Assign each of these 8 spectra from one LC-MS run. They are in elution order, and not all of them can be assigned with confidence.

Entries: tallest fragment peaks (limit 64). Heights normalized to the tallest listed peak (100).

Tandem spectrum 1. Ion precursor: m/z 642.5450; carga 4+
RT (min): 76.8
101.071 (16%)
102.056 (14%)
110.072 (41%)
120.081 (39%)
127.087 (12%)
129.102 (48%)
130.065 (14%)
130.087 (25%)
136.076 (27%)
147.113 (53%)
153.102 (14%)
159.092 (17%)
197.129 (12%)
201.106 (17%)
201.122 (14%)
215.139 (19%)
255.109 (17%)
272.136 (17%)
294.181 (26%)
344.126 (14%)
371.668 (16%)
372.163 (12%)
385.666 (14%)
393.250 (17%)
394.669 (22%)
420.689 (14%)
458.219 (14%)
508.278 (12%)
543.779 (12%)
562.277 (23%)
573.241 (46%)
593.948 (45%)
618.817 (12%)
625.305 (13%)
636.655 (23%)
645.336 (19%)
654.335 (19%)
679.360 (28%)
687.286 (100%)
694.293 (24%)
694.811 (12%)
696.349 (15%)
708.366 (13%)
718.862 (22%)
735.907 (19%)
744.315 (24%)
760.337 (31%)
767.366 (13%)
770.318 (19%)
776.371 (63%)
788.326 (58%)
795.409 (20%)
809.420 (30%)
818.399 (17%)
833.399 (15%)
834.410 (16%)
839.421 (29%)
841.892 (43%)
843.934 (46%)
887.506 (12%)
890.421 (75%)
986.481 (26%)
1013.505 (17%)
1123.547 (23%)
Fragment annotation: 102.056: immonium E | 110.072: immonium H | 120.081: immonium F | 129.102: y1-H2O | 130.087: y1-NH3 | 147.113: y1 | 159.092: immonium W | 197.129: y3(2+) | 255.109: b2-NH3 | 272.136: b2 | 294.181: y2 | 344.126: PMD internal | 385.666: b6-H2O(2+) | 393.250: y3 | 394.669: b6(2+) | 458.219: b3 | 508.278: y4 | 562.277: y9(2+) | 573.241: b4 | 593.948: y15(3+) | 618.817: y10(2+) | 645.336: y5 | 654.335: y11(2+) | 687.286: b5 | 718.862: y12(2+) | 760.337: a6 | 767.366: y13-H2O(2+) | 770.318: b6-H2O | 776.371: y13(2+) | 788.326: b6 | 839.421: y7 | 841.892: y14(2+) | 890.421: y15(2+) | 986.481: y8 | 1123.547: y9
Best hit: DRWN(+0.98)NTPMDEALHFGHHDVFK
P(correct): 85%
Lower-ranked matches: DRWNN(+0.98)TPMDEALHFGHHDVFK [5%]
Too few site-determining ions to place the modification firmly.
Protein's organism: Mus musculus

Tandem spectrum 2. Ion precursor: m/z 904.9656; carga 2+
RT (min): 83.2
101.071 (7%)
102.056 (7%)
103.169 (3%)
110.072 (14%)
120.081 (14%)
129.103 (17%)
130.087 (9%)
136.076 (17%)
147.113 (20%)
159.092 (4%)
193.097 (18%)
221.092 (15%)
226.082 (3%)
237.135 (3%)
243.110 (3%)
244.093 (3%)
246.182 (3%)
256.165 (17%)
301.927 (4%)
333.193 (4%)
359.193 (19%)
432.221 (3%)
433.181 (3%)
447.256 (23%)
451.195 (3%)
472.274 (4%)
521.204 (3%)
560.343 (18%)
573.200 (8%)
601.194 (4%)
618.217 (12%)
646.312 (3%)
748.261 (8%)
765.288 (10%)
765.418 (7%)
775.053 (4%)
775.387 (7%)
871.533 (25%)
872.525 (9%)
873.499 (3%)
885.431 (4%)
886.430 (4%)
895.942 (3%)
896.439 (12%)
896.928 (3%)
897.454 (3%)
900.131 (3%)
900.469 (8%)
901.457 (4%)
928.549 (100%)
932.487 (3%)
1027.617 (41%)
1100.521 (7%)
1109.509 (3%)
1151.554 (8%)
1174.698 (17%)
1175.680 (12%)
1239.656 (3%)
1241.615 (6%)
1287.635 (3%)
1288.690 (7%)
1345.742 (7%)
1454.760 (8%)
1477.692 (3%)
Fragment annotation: 102.056: immonium E | 120.081: immonium F | 129.103: y1-H2O | 130.087: y1-NH3 | 136.076: immonium Y | 147.113: y1 | 193.097: a2 | 221.092: b2 | 226.082: EN-H2O internal | 244.093: EN internal | 246.182: y2 | 433.181: NGNF internal | 447.256: y4 | 521.204: b5 | 560.343: y5 | 618.217: b6-NH3 | 765.288: b7-NH3 | 871.533: y8 | 896.439: precursor-NH3(2+) | 928.549: y9 | 1027.617: y10 | 1174.698: y11 | 1345.742: y13
Best hit: GYENGNFVGPTIISNVK
P(correct): 99%
Protein's organism: Mus musculus

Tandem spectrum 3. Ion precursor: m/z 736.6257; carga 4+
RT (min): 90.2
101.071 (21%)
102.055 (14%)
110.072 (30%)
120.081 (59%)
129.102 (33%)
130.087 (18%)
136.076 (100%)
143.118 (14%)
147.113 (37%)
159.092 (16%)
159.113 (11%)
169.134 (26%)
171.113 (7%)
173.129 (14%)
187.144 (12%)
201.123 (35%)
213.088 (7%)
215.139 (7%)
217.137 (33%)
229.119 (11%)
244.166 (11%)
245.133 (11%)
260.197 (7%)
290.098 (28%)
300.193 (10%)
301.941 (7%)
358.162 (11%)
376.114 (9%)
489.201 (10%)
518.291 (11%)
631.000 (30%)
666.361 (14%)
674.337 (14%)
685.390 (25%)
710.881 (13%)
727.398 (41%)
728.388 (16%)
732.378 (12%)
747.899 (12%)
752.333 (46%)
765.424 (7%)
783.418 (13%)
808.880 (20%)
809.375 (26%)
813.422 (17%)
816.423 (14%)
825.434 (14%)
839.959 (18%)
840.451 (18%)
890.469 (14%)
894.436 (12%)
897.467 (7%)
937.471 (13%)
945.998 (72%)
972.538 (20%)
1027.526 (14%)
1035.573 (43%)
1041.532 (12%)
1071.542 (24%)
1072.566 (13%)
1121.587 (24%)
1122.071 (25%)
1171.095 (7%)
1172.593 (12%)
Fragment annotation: 102.055: immonium E | 110.072: immonium H | 120.081: immonium F | 129.102: y1-H2O | 130.087: y1-NH3 | 136.076: immonium Y | 147.113: y1 | 217.137: a2 | 245.133: b2 | 358.162: EDL internal | 489.201: b4 | 631.000: y17(3+) | 747.899: y13(2+) | 783.418: y14(2+) | 839.959: y15(2+) | 897.467: y16(2+) | 937.471: y17-NH3(2+) | 945.998: y17(2+) | 1027.526: y18(2+) | 1121.587: y20(2+) | 1171.095: y21(2+)
Best hit: IMEDLVTSYPDLAEAHALEGRVHFTK with an M+1 precursor
P(correct): 90%

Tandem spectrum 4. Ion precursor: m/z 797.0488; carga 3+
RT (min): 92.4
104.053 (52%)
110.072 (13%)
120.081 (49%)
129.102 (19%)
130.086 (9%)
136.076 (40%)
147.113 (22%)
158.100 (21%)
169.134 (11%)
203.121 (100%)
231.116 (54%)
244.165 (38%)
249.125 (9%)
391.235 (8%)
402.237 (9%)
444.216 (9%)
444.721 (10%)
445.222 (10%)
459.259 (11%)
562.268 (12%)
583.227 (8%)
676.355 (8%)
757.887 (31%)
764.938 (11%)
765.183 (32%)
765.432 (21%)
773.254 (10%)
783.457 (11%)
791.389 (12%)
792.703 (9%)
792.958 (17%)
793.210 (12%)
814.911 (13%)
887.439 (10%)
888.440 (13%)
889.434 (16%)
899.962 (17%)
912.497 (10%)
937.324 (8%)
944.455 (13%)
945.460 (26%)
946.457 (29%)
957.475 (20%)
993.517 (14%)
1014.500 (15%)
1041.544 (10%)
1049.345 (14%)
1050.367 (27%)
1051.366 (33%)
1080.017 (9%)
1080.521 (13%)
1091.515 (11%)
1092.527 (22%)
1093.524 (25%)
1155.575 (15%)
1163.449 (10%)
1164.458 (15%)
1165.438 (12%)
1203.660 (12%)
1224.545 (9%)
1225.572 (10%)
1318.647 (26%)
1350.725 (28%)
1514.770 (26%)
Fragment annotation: 104.053: immonium M | 120.081: immonium F | 129.102: y1-H2O | 130.086: y1-NH3 | 136.076: immonium Y | 147.113: y1 | 203.121: a2 | 231.116: b2 | 757.887: y12(2+) | 783.457: y6 | 814.911: y13(2+) | 899.962: y15(2+) | 912.497: y7 | 957.475: y16(2+) | 1014.500: y17(2+) | 1041.544: y8 | 1080.017: y18(2+) | 1080.521: y18(2+) M+1 | 1155.575: y9 | 1318.647: y10 | 1514.770: y12
Best hit: MVMNN(+0.98)GLNPVYNEESFVFRK
P(correct): 98%
Protein's organism: Mus musculus

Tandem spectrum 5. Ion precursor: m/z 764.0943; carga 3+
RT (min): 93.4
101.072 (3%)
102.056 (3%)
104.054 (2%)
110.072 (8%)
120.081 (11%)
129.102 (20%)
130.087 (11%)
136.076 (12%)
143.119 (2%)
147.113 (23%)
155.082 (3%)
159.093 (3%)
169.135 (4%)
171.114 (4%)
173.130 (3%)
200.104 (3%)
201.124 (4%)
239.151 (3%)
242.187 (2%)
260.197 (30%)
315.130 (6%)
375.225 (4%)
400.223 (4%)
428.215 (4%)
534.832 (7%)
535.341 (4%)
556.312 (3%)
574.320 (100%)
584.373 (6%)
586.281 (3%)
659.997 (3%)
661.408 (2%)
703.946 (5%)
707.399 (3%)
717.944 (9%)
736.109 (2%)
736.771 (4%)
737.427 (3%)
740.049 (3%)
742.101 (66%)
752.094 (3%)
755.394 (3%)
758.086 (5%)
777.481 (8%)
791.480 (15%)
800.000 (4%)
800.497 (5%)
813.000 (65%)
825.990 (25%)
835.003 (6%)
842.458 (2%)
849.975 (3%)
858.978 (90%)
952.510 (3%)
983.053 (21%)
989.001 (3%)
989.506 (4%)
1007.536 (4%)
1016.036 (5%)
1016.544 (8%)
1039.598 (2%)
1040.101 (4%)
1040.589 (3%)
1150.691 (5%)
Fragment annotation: 102.056: immonium E | 120.081: b2-NH3(2+) | 129.102: y1-H2O | 130.087: y1-NH3 | 143.119: GI-CO internal | 147.113: y1 | 155.082: PG internal | 171.114: GI internal | 200.104: AGA internal | 239.151: b2-NH3 | 242.187: y2-H2O | 260.197: y2 | 315.130: AGAD internal | 375.225: y3 | 534.832: b9(2+) | 556.312: y6-H2O | 574.320: y6 | 661.408: b12(2+) | 717.944: b13(2+) | 758.086: precursor-H2O(3+) | 791.480: b14(2+) | 849.975: b15-H2O(2+) | 858.978: b15(2+) | 1007.536: b19-NH3(2+) | 1016.036: b19(2+) | 1016.544: b19(2+) M+1 | 1150.691: b10-NH3
Best hit: VRTIIIRSEVPGIFC(+31.99)AGADLK
P(correct): 40%
Lower-ranked matches: another sequence or form [60%]

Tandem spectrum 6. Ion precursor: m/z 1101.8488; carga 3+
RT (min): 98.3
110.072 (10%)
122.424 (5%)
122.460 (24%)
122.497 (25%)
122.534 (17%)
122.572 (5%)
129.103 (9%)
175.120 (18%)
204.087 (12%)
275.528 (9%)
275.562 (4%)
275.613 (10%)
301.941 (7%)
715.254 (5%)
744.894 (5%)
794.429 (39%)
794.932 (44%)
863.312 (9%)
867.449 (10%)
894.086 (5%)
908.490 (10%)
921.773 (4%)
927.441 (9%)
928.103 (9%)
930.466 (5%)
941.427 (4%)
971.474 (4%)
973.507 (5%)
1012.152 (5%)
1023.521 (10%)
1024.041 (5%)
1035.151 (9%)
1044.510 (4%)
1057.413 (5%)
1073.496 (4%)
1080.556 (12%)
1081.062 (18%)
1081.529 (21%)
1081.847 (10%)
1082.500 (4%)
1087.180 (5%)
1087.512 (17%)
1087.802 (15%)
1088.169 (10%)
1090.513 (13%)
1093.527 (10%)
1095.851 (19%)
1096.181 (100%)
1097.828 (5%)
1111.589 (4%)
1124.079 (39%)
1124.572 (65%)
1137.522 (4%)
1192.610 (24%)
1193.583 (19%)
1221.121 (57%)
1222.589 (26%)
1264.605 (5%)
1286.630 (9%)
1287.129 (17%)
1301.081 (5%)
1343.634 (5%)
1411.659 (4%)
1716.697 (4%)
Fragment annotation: 110.072: immonium H | 175.120: y1 | 744.894: y12(2+) | 794.429: y13(2+) | 794.932: y13(2+) M+1 | 863.312: b8 | 908.490: y15(2+) | 930.466: y7 | 1023.521: y17(2+) | 1057.413: b10 | 1080.556: y18(2+) | 1081.062: y18(2+) M+1 | 1095.851: precursor-H2O(3+) | 1096.181: precursor-NH3(3+) | 1124.079: y19(2+) | 1124.572: y19(2+) M+1 | 1192.610: y20(2+) | 1221.121: y21(2+) | 1716.697: b16
Best hit: NS(-18.01)CIVCNM(+15.99)GHSNTEIDVTSLRTPELTWER
P(correct): 35%
Lower-ranked matches: another sequence or form [65%]

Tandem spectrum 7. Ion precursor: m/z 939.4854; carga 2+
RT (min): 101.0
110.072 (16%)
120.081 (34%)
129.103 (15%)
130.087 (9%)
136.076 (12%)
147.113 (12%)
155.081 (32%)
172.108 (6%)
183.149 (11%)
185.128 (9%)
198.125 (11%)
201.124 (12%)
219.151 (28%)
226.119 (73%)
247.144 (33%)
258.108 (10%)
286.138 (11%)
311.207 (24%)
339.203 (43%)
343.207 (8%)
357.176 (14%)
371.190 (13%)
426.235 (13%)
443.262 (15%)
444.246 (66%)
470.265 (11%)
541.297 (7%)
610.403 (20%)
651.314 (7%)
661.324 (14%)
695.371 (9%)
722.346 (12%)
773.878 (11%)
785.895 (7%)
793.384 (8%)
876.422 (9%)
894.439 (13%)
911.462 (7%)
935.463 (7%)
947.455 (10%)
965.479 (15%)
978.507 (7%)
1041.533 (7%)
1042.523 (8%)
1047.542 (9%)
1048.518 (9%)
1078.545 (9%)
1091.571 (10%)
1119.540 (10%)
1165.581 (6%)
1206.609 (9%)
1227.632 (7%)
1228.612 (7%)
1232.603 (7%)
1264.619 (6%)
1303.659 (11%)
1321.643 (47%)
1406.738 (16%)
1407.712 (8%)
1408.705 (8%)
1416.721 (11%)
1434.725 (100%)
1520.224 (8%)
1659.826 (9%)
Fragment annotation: 110.072: immonium H | 185.128: b2 | 201.124: y2-H2O | 226.119: PGA internal | 258.108: ADA internal | 339.203: LPGA internal | 371.190: b4 | 426.235: y5-H2O | 444.246: y5 | 661.324: b14(2+) | 695.371: b8-H2O | 785.895: b17-H2O(2+) | 978.507: b11 | 1091.571: b12 | 1165.581: y12 | 1206.609: b13 | 1321.643: b14 | 1416.721: b15-H2O | 1434.725: b15 | 1659.826: b18
Best hit: IADALASAAGHLDDLPGALS
P(correct): 90%
Protein's organism: Mus musculus

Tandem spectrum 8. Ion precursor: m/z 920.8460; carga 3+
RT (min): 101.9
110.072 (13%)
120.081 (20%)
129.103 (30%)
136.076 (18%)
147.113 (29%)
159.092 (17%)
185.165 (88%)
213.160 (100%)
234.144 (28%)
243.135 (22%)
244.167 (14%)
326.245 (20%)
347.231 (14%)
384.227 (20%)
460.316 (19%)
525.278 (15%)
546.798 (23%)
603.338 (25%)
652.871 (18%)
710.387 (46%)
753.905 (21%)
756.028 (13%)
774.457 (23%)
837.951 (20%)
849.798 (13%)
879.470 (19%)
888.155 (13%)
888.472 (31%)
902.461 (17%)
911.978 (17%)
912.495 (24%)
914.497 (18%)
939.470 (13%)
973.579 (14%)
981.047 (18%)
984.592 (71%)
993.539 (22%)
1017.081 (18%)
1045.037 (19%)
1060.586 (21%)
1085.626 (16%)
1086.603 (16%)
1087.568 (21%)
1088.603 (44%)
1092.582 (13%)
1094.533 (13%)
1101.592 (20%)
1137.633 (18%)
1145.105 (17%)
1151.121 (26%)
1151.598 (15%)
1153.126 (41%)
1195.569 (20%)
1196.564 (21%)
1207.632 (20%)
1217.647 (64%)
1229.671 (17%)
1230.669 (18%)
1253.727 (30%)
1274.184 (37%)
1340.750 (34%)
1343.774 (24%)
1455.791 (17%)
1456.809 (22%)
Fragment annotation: 110.072: immonium H | 129.103: y1-H2O | 147.113: y1 | 159.092: immonium W | 185.165: a2 | 213.160: b2 | 234.144: y2 | 243.135: LE internal | 326.245: b3 | 347.231: y3 | 460.316: y4 | 546.798: b10(2+) | 603.338: b11(2+) | 652.871: b12(2+) | 710.387: b13(2+) | 753.905: b14(2+) | 774.457: y6 | 837.951: b16(2+) | 849.798: y23(3+) | 879.470: b17-H2O(2+) | 888.472: b17(2+) | 914.497: precursor-H2O(3+) | 981.047: y17(2+) | 984.592: y8 | 993.539: b19(2+) | 1085.626: y9 | 1088.603: y20(2+) | 1092.582: b10 | 1153.126: y21(2+) | 1217.647: y22(2+) | 1253.727: y11 | 1274.184: y23(2+) | 1340.750: y12 | 1455.791: y13
Best hit: VLLEEGSAHRLVDSPATPIWQLISK with an M+1 precursor
P(correct): 99%

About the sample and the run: Sampled organism(s): Mus musculus. Recorded for this sample: strain: C57BL/10J; extract: SDS lysate, MED FASP LysC and trypsin digest. The proteins had been digested by trypsin. Which instrument and fragmentation? Q Exactive HF and HCD.